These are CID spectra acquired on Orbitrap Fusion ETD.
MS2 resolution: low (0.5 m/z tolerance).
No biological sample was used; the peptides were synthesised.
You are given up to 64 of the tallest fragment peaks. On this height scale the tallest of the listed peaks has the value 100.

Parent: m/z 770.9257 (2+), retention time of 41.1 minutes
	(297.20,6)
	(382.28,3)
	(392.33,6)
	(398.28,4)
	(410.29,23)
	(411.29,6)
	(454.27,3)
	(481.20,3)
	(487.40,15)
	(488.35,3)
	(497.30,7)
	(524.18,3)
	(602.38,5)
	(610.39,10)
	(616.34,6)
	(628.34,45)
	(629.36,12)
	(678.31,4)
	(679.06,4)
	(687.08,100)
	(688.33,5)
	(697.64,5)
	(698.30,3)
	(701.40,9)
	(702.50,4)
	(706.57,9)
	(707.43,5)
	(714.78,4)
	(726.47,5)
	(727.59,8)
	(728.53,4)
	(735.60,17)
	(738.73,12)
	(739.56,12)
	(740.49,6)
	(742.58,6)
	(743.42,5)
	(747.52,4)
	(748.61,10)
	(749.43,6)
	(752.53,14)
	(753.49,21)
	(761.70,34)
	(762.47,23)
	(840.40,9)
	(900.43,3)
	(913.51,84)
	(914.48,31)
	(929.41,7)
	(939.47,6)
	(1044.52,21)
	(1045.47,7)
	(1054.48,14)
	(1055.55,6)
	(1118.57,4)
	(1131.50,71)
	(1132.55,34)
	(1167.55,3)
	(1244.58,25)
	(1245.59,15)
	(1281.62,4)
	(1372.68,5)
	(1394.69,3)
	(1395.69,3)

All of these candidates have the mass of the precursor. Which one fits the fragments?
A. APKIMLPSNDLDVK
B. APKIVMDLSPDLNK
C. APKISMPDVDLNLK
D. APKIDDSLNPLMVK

Choice C, APKISMPDVDLNLK.

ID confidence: 0.99
What each peak is: y(4) 487.40; y(5) 602.38; y(6) 701.40; y(8) 913.51; y(9) 1044.52; y(10) 1131.50; y(11) 1244.58; y(12) 1372.68; y(12)^2+ 687.08; y(13)^2+ 735.60; b(3) 297.20; b(4) 410.29; b(5) 497.30; b(6) 628.34; b(8) 840.40; b(9) 939.47; b(10) 1054.48; b(11) 1167.55; b(12) 1281.62; b(13) 1394.69; b(4)-H2O 392.33; b(6)-H2O 610.39; a(4) 382.28; precursor-H2O^2+ 761.70; b(4) isotope 411.29; y(4) isotope 488.35; b(6) isotope 629.36; y(6) isotope 702.50; y(8) isotope 914.48; y(9) isotope 1045.47; b(10) isotope 1055.55; y(10) isotope 1132.55; y(11) isotope 1245.59; b(13) isotope 1395.69